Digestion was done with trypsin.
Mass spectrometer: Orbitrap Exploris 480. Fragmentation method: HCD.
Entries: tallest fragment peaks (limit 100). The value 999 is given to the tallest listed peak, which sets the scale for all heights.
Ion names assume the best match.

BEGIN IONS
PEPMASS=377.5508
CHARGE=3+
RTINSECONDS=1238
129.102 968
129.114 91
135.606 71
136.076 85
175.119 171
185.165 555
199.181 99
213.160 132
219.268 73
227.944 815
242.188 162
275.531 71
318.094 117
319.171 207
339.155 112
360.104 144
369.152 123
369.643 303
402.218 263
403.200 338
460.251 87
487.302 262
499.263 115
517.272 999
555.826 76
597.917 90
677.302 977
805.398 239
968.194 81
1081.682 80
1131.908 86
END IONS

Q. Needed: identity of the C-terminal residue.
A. Arginine (R)

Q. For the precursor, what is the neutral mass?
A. Taking the proton mass 1.00728 off the m/z and then multiplying by 3 gives 1129.631 Da.

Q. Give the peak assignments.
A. immonium R 129.11; y1+ 175.12; a2+ 185.17; b2+ 213.16; int IK 242.19; y3+ 319.17; y6++ 339.16; int IKC[+57.0215] 402.22; y7++ 403.20; y5-H2O+ 499.26; y5+ 517.27; y6+ 677.30; y7+ 805.40

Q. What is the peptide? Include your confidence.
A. VIIKC[+57.0215]PTSGR, probability 99%

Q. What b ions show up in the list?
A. b2.

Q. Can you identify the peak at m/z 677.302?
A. The peak at m/z 677.302 is y6+: the last 6 residues (CPTSGR), charge 1+.

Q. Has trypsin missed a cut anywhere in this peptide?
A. 1 missed, following K4.